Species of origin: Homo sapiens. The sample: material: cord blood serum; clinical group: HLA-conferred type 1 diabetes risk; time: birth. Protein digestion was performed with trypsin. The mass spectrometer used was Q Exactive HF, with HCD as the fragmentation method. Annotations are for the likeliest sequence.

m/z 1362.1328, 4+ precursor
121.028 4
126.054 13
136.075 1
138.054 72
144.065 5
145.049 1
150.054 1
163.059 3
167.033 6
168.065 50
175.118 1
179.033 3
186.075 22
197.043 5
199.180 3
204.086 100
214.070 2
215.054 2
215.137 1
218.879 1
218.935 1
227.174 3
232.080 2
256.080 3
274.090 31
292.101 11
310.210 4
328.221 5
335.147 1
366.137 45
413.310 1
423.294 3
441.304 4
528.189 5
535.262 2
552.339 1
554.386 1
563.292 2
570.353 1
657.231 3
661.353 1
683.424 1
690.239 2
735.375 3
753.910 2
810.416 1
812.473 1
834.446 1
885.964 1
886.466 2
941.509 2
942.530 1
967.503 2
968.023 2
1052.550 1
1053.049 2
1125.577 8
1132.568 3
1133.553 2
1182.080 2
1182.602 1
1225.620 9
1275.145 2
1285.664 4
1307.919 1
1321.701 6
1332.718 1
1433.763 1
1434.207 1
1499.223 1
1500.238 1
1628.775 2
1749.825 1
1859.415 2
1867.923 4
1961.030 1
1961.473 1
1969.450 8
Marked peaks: -
Rank 1: no peptide assigned
Observed mass: 5444.502 Da